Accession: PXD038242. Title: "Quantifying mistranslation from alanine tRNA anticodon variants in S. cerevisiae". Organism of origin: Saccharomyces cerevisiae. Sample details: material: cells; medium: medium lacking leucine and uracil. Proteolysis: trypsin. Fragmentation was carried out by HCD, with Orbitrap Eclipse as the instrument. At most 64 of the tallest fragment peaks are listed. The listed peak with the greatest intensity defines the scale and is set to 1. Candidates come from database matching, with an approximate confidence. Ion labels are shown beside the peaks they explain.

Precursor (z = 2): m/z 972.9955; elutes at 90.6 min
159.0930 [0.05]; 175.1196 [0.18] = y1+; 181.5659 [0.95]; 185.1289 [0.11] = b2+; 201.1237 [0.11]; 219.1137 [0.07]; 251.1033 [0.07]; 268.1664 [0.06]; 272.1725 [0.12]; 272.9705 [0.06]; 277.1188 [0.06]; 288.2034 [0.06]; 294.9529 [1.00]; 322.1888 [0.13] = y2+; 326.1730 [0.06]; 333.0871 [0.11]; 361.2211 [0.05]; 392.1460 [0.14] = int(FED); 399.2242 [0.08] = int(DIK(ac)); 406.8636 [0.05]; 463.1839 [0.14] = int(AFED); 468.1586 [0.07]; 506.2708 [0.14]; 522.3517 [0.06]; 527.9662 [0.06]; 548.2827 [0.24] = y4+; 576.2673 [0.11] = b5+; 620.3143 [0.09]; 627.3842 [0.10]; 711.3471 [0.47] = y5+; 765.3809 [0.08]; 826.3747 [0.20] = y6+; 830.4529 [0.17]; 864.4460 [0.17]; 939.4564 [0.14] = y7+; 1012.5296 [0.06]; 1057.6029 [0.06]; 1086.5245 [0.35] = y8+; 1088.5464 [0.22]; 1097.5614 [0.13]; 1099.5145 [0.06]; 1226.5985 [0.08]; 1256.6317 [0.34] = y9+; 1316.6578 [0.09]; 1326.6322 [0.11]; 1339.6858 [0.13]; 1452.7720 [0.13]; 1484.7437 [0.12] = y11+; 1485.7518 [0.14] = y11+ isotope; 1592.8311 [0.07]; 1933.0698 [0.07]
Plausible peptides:
1. IAFEDIK(ac)FIDYPEFR (0.99)
Modifications: acetylation on K7
Chemical formula: C94H133N19O26
Monoisotopic mass: 1943.9669 Da
Matched intensity: 36%
Bonds covered: 11 of 14
Source protein: Protein arginine N-methyltransferase SFM1 (SFM1, Q12314)
Protein positions: 155-169
Species: Saccharomyces cerevisiae
Measured neutral mass: 1943.976 Da
Order not shown by the fragments: I1-A2, F3-E4, P12-E13